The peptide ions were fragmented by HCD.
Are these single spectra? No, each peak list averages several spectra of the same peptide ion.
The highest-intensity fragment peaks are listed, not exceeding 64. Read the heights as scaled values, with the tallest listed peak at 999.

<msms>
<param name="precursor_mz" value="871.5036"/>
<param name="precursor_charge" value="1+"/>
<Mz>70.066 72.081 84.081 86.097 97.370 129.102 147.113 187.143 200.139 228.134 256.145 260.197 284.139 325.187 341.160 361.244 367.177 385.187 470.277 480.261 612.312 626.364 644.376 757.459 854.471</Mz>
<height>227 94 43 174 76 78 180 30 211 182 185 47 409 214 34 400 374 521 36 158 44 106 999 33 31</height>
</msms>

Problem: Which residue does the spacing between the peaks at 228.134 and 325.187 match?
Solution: Gap 97.053: proline (P), residue mass 97.053.

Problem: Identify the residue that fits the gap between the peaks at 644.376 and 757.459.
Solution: Observed difference: 113.083. Matching residue: leucine or isoleucine (L/I). Residue mass: 113.084.

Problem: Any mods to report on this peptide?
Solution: No modification to report.

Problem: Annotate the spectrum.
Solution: 147.113 -> y1+ +K, 260.197 -> y2+ +L, 361.244 -> y3+ +T, 644.376 -> y5+ +PW, 757.459 -> y6+ +L, 228.134 -> b2+ +NL, 325.187 -> b3+ +P, 612.312 -> b5+ +WT, 129.102 -> y1-H2O+, 626.364 -> y5-H2O+, 200.139 -> a2+, 854.471 -> precursor-NH3+, 256.145 -> int(PW-CO), 284.139 -> int(PW), 367.177 -> int(PWT-H2O), 385.187 -> int(PWT), 70.066 -> Imm-P, 84.081 -> Imm-K-NH3, 86.097 -> Imm-L/I

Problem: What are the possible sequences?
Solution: NLPWTLK, probability 0.99